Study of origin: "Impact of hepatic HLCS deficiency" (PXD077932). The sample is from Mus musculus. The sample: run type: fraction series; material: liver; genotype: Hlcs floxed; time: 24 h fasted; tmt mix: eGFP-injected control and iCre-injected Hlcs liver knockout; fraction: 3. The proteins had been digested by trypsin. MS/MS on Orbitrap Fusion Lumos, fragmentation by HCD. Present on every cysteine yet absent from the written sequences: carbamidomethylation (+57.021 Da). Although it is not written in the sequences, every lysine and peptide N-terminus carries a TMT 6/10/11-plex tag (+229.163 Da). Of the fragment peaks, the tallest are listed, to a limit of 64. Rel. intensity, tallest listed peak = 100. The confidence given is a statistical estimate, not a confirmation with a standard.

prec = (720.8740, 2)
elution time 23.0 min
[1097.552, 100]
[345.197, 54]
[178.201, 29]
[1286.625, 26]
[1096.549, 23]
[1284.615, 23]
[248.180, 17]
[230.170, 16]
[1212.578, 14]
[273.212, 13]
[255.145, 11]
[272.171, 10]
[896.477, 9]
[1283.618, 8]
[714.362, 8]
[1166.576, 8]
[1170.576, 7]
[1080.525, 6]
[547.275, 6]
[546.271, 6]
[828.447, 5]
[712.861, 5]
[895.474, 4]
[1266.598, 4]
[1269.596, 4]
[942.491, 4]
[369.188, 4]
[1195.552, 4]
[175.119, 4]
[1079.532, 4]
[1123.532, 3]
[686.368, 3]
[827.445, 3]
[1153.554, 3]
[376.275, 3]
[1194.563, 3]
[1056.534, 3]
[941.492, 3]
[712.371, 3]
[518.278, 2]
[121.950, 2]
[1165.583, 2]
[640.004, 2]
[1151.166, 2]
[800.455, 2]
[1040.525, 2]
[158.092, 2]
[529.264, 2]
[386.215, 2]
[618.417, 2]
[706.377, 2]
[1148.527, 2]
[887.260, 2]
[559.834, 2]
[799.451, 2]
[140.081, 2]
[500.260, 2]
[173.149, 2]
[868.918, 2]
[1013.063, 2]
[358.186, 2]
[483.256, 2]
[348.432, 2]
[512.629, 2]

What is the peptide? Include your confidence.
1. N(deam)GGSPALNNNPR | 0.99

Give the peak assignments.
345.197: b1, 1096.549: y11, 230.170: tag ion, 255.145: y2-NH3, 272.171: y2, 714.362: b6, 546.271: b4, 895.474: y8, 369.188: y3-NH3, 175.119: y1, 1079.532: y11-NH3, 686.368: a6, 827.445: b7, 941.492: b8, 518.278: a4, 158.092: y1-NH3, 386.215: y3, 799.451: a7, 500.260: y4

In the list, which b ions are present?
b1, b4, b6, b7 and b8.